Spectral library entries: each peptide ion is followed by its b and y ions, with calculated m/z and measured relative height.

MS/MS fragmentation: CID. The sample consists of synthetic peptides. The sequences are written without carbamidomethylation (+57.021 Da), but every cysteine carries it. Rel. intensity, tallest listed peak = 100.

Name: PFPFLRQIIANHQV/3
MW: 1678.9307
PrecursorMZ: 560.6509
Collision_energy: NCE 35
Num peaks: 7
245.128 7 b2
443.750 5 b7++
500.292 2 b8++
669.886 2 y11++
681.368 1 y6
718.412 100 y12++
791.946 2 y13++

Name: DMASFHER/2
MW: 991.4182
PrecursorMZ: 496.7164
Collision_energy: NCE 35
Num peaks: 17
175.119 12 y1
247.075 42 b2
294.648 4 y4++
304.162 16 y2
318.112 20 b3
338.164 16 y5++
373.683 100 y6++
405.144 10 b4
409.661 2 b7++
439.203 98 y7++
441.220 45 y3
552.212 3 b5
588.289 44 y4
675.321 86 y5
689.271 11 b6
746.358 88 y6
818.314 12 b7

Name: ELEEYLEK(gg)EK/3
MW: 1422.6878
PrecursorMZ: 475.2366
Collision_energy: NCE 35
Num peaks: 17
147.113 2 y1
243.134 2 b2
259.650 14 y3++
276.155 5 y2
324.172 23 y4++
372.177 3 b3
380.714 64 y5++
462.245 88 y6++
501.219 2 b4
518.293 63 y3
526.767 100 y7++
591.288 74 y8++
647.336 15 y4
647.830 4 y9++
664.282 3 b5
760.420 5 y5
777.367 1 b6

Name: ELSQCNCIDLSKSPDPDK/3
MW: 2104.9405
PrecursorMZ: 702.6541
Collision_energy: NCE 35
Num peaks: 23
243.134 3 b2
262.140 1 y2
329.656 3 y6++
359.193 21 y3
393.703 4 y7++
437.219 10 y8++
458.225 2 b4
493.761 7 y9++
551.275 18 y10++
571.272 6 y5
607.817 11 y11++
618.255 1 b5
658.304 10 y6
687.832 16 y12++
732.298 1 b6
744.854 53 y13++
768.345 3 b13++
816.871 14 b14++
824.869 100 y14++
874.385 19 b15++
888.898 11 y15++
932.414 52 y16++
986.515 1 y9